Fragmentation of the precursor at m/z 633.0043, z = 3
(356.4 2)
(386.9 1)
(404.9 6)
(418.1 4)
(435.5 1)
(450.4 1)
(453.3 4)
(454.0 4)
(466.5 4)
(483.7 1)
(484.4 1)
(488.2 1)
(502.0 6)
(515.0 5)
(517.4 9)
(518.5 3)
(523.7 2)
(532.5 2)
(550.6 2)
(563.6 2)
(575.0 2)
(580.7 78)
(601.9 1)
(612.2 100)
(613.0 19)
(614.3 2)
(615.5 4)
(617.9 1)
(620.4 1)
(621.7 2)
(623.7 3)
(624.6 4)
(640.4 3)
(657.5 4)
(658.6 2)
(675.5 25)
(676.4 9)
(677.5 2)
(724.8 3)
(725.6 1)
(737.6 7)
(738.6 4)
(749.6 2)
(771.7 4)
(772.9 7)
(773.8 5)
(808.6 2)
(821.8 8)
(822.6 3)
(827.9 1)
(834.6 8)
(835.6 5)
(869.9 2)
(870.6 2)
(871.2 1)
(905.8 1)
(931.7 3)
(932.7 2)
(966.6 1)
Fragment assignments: y12 2+ at 612.2; b12 2+ at 580.7; b7 at 675.5; b7 M+1 at 676.4; y8 at 834.6; y16 2+ at 821.8; y7 at 737.6; y10 2+ at 515.0; y8 M+1 at 835.6; y9 2+ at 466.5; b7-H2O at 657.5; y7 M+1 at 738.6; y9 at 931.7; y14 2+ at 724.8; y6 at 640.4; b11 2+ at 532.5; y11 2+ at 563.6; y9 M+1 at 932.7; b7-H2O M+1 at 658.6
Best hit: SAPPPPQPPPPPPPPSSPR
Conf.: very strong, 99%
Theoretical neutral mass: 1895.9894 Da
Precursor error: +0.9 ppm
Bond coverage: 9 of 18
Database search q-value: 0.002
Protein: dihydrolipoyllysine-residue succinyltransferase (SELMODRAFT_227707, D8R820)
Residues: 101-119
Stretches of unproven order: S1-P3, P6-Q7, P14-R19

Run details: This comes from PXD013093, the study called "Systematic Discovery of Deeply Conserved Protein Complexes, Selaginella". The sample was sourced from Selaginella moellendorffii. Digestion was done with trypsin. Which instrument? Orbitrap Fusion Lumos. Fragment m/z values are accurate only to about 0.5.